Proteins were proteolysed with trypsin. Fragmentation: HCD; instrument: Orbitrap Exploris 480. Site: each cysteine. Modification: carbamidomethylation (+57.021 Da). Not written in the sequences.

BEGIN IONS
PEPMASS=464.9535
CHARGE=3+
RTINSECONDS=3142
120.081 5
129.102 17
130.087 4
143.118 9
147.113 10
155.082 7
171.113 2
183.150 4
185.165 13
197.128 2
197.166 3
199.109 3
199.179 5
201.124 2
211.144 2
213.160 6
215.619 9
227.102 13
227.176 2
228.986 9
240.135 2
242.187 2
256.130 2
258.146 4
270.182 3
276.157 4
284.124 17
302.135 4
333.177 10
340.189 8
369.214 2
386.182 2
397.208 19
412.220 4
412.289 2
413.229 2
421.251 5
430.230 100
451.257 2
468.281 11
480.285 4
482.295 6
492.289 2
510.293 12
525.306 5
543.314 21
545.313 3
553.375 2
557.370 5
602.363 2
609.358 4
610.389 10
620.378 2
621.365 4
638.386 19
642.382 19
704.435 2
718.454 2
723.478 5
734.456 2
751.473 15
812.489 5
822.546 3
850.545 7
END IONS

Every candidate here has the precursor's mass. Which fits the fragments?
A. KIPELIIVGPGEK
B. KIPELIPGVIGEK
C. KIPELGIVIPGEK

C - KIPELGIVIPGEK. Series b and y, matched ions: 8 for A, 7 for B and 13 for C.

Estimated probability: 0.99
Peak labels:
- y1-H2O+, 129.102
- y1-NH3+, 130.087
- int(LG-CO), 143.118
- y1+, 147.113
- int(PG), 155.082
- int(LG), 171.113
- int(IP-CO), 183.150
- int(IV-CO), 185.165
- int(PE-CO), 199.109
- int(IP), 211.144
- int(IV), 213.160
- y4++, 215.619
- int(PE), 227.102
- b2+, 242.187
- y2-H2O+, 258.146
- int(GIV), 270.182
- y2+, 276.157
- int(PGE), 284.124
- y3+, 333.177
- int(IPE), 340.189
- int(PELG), 397.208
- y4-H2O+, 412.220
- y4+, 430.230
- b4-NH3+, 451.257
- b4+, 468.281
- int(PELGI), 510.293
- y5-H2O+, 525.306
- y5+, 543.314
- int(PELGIV), 609.358
- a6+, 610.389
- b6-H2O+, 620.378
- b6-NH3+, 621.365
- b6+, 638.386
- y6+, 642.382
- a7+, 723.478
- b7+, 751.473
- y8+, 812.489
- a8+, 822.546
- b8+, 850.545